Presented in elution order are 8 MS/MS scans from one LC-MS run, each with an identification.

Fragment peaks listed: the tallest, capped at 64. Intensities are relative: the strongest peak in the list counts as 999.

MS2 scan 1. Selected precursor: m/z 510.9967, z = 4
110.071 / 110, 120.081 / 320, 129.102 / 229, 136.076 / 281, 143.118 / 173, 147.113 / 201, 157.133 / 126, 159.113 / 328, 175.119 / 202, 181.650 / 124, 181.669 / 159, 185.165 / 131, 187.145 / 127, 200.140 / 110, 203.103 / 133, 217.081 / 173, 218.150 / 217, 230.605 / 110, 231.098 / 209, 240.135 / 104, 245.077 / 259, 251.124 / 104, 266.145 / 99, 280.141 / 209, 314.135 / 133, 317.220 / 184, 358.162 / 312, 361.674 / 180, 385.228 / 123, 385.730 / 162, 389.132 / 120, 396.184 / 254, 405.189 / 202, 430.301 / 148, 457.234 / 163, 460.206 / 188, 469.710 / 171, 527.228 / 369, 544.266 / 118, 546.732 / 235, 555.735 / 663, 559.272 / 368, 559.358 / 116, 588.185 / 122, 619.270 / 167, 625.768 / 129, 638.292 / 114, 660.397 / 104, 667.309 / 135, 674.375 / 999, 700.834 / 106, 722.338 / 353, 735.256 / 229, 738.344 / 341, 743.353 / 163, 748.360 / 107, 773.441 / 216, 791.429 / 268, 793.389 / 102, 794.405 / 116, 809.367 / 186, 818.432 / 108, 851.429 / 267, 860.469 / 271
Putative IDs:
* HGHQVYSEDGASVDELVAK	high, 99%
Chemical formula: C87H133N25O32; Share of listed intensity explained: 61%; Backbone bonds with an ion: 14 of 18
What each peak is:
mz,ion
147.113,y1
218.150,y2
317.220,y3
159.113,y3²⁺
430.301,y4
674.375,y6
773.441,y7
860.469,y8
460.206,b4
230.605,b4²⁺
559.272,b5
280.141,b5²⁺
722.338,b6
361.674,b6²⁺
809.367,b7
405.189,b7²⁺
469.710,b8²⁺
527.228,b9²⁺
555.735,b10²⁺
129.102,y1-H2O
200.140,y2-H2O
314.135,b3-H2O
396.184,b7-H2O²⁺
546.732,b10-H2O²⁺
625.768,b12-H2O²⁺
217.081,int. SE
245.077,int. ED
358.162,int. DEL
389.132,int. SEDG
110.071,Imm-H
136.076,Imm-Y

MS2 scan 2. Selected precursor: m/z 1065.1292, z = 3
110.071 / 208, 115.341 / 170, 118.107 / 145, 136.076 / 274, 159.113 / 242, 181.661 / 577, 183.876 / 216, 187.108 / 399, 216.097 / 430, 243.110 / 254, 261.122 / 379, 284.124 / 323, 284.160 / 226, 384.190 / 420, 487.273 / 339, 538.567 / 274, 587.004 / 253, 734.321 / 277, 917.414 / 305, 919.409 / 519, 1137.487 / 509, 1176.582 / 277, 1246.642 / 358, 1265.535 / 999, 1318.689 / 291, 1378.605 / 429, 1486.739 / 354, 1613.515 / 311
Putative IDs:
* YPADNQIDVGANDM[Oxidation]SAHIQSMANSC[Carbamidomethyl]PNTR	fairly high, 90%
Chemical formula: C128H201N41O49S3; Share of listed intensity explained: 50%; Backbone bonds with an ion: 7 of 28
What each peak is:
mz,ion
734.321,y6
919.409,y8
1137.487,y10
1265.535,y11
1378.605,y12
261.122,b2
917.414,b8
243.110,b2-H2O
216.097,int. QS
284.124,int. PAD
110.071,Imm-H
136.076,Imm-Y

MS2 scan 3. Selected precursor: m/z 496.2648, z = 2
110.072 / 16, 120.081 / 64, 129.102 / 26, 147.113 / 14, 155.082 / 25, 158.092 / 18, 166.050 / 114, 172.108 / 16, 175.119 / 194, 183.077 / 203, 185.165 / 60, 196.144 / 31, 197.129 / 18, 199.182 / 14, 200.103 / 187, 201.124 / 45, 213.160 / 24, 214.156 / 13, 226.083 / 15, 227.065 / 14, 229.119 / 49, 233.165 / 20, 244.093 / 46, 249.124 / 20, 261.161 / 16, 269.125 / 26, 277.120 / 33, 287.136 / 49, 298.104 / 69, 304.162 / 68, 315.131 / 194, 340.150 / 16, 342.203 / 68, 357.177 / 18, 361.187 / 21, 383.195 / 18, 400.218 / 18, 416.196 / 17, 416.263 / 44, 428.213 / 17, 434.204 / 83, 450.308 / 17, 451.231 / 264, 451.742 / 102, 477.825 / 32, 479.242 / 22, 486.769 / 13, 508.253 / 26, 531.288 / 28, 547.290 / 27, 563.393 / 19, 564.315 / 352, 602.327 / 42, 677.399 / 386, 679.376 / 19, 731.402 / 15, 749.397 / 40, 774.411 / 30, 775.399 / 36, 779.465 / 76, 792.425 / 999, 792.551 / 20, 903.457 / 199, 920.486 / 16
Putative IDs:
* AQDLLFER	high, 99%
Chemical formula: C44H70N12O14; Share of listed intensity explained: 81%; Backbone bonds with an ion: 7 of 7
What each peak is:
mz,ion
175.119,y1
304.162,y2
451.231,y3
564.315,y4
677.399,y5
792.425,y6
920.486,y7
200.103,b2
315.131,b3
428.213,b4
158.092,y1-NH3
434.204,y3-NH3
547.290,y4-NH3
774.411,y6-H2O
775.399,y6-NH3
903.457,y7-NH3
451.742,y7-H2O²⁺
183.077,b2-NH3
298.104,b3-NH3
172.108,a2
287.136,a3
400.218,a4
201.124,int. DL-CO
229.119,int. DL
233.165,int. LF-CO
244.093,int. QD
249.124,int. FE-CO
261.161,int. LF
277.120,int. FE
342.203,int. DLL
357.177,int. QDL
120.081,Imm-F

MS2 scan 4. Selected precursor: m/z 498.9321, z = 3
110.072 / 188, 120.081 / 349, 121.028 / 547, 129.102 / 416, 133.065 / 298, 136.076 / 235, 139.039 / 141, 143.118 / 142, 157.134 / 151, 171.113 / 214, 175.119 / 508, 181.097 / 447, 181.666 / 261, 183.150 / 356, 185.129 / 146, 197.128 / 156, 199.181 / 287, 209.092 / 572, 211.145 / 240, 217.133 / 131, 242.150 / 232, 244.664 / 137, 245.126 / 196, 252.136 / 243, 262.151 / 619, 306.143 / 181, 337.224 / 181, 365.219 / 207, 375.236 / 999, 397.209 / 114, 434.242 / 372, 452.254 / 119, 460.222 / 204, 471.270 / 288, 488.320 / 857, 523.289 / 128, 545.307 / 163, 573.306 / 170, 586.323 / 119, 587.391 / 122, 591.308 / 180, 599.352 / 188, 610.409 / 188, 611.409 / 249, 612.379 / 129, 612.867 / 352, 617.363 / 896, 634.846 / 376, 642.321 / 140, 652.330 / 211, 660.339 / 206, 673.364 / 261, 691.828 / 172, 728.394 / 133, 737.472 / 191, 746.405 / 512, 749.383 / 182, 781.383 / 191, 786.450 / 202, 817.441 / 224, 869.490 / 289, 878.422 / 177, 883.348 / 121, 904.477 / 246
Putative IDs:
* EPPPGLSAEELLSR	high, 99%
Chemical formula: C65H107N17O23; Share of listed intensity explained: 51%; Backbone bonds with an ion: 10 of 13
What each peak is:
mz,ion
175.119,y1
262.151,y2
375.236,y3
488.320,y4
244.664,y4²⁺
617.363,y5
746.405,y6
817.441,y7
904.477,y8
586.323,y11²⁺
634.846,y12²⁺
591.308,b6
749.383,b8
878.422,b9
245.126,y2-NH3
599.352,y5-H2O
728.394,y6-H2O
209.092,b2-H2O
306.143,b3-H2O
460.222,b5-H2O
573.306,b6-H2O
660.339,b7-H2O
143.118,int. GL-CO
171.113,int. GL
252.136,int. PPG
365.219,int. PPGL
452.254,int. PPGLS
523.289,int. PPGLSA

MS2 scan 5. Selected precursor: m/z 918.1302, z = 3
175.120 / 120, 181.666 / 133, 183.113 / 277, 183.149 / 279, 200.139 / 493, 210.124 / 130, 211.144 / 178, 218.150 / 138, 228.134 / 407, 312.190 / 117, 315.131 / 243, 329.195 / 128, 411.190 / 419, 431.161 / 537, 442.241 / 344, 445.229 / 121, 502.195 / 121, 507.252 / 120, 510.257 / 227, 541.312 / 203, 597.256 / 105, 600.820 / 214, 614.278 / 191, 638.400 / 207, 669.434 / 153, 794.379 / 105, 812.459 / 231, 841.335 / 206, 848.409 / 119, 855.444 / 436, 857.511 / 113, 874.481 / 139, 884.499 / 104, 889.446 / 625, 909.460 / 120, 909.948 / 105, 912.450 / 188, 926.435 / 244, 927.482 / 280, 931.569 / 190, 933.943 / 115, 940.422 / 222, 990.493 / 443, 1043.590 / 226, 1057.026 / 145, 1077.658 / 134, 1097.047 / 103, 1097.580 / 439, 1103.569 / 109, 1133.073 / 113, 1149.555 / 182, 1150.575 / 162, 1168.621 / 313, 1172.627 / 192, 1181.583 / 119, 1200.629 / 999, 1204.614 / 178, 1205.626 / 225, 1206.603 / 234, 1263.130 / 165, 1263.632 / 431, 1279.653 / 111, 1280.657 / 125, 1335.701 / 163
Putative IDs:
* QVLNSVFLHEC[Carbamidomethyl]QEAGLDSAIVHASK	fairly high, 90%
Chemical formula: C119H190N34O39S; Share of listed intensity explained: 35%; Backbone bonds with an ion: 10 of 24
What each peak is:
mz,ion
442.241,y4
541.312,y5
812.459,y8
927.482,y9
1097.580,y11
1168.621,y12
926.435,y17²⁺
1149.555,y21²⁺
1206.603,y22²⁺
1263.130,y23²⁺
228.134,b2
1279.653,y13-H2O
1280.657,y13-NH3
1097.047,y20-H2O²⁺
210.124,b2-H2O
884.499,b8-NH3
1150.575,b10-NH3
848.409,b15-NH3²⁺
200.139,a2
912.450,p-NH3³⁺
1263.632,y23²⁺ iso1
Likely also present: ANEVEAPM[Oxidation]ADPPTDVPITPC[Carbamidomethyl]ELTAAK [z=3] - y2 218.150, b3 315.131, b6 614.278, y8 889.446, y9 990.493, y10 1103.569, y11 1200.629

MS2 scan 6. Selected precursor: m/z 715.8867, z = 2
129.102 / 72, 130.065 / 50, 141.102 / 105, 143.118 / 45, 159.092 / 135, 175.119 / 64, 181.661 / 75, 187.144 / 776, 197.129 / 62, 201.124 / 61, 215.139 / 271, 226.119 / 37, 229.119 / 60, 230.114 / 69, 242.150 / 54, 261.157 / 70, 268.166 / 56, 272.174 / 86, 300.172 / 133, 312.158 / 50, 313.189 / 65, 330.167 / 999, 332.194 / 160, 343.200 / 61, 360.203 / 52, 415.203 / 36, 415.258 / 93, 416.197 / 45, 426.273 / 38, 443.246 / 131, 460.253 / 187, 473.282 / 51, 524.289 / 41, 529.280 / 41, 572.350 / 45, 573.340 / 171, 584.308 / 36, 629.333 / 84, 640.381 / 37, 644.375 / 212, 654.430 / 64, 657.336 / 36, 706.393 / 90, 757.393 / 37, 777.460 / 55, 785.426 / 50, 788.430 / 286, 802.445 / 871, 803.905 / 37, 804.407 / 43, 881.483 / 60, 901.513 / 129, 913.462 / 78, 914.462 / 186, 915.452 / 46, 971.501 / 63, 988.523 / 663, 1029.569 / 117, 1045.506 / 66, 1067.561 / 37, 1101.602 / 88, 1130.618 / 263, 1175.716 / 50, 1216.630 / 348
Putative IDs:
* TLDLWSAALQANK	high, 99%
Chemical formula: C64H103N17O20; Share of listed intensity explained: 69%; Backbone bonds with an ion: 9 of 12
What each peak is:
mz,ion
261.157,y2
332.194,y3
460.253,y4
573.340,y5
644.375,y6
802.445,y8
988.523,y9
1101.602,y10
1216.630,y11
215.139,b2
330.167,b3
443.246,b4
629.333,b5
129.102,y1-H2O
785.426,y8-NH3
197.129,b2-H2O
312.158,b3-H2O
187.144,a2
415.258,a4
201.124,int. LD-CO
229.119,int. LD
230.114,int. SAA
300.172,int. LW
343.200,int. SAAL
415.203,int. DLW
416.197,int. WSAA
159.092,Imm-W
Likely also present: GLAALIPTGPADGESGPPTLGPR [z=3] - y1 175.119, b3 242.150, y2 272.174, b4 313.189, b5 426.273, y6 640.381, y9 881.483

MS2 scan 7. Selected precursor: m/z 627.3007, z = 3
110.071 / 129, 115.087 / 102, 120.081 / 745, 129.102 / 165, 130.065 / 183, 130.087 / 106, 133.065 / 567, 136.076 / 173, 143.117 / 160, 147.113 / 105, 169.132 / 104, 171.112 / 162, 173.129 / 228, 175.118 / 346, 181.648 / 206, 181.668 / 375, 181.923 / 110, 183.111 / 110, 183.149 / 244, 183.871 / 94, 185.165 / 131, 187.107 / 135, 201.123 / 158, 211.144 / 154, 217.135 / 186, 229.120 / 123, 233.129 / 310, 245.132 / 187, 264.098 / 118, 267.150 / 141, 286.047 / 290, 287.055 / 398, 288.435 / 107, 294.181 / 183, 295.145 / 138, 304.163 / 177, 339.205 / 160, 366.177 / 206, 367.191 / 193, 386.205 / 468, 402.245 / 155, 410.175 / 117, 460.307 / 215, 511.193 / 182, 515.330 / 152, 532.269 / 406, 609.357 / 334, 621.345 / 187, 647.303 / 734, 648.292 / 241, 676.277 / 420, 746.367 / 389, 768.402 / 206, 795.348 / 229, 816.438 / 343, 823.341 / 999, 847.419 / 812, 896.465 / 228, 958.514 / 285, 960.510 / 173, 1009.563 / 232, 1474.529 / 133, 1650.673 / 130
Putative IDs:
* EHFDFFPLTVDVEER	high, 99%
Chemical formula: C87H122N20O27; Share of listed intensity explained: 37%; Backbone bonds with an ion: 9 of 14
What each peak is:
mz,ion
175.118,y1
304.163,y2
532.269,y4
647.303,y5
746.367,y6
847.419,y7
960.510,y8
676.277,b5
823.341,b6
511.193,b4-H2O
795.348,a6
410.175,int. FDF
110.071,Imm-H
120.081,Imm-F

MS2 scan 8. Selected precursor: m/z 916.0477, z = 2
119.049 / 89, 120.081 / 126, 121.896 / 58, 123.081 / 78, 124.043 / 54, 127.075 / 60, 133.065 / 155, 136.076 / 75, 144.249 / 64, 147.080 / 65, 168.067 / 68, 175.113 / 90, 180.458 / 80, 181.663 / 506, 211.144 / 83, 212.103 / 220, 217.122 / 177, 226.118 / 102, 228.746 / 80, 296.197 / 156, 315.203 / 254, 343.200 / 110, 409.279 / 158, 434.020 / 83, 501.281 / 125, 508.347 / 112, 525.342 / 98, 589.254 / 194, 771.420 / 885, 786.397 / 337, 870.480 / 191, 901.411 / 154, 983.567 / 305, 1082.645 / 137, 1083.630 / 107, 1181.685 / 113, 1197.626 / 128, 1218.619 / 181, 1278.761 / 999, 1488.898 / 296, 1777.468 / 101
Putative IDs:
* ATGLPLPVVLVPPMALSR	fairly high, 90%
Chemical formula: C85H147N21O21S; Share of listed intensity explained: 54%; Backbone bonds with an ion: 7 of 17
What each peak is:
mz,ion
771.420,y7
870.480,y8
983.567,y9
1082.645,y10
1181.685,y11
1278.761,y12
1488.898,y14
343.200,b4
212.103,b3-H2O
315.203,a4
211.144,int. LP
296.197,int. PVV
409.279,int. LPVV
508.347,int. PVVLV

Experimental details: Taxon: Mycobacterium tuberculosis H37Rv. Protein cleavage by trypsin. Run on Orbitrap Eclipse.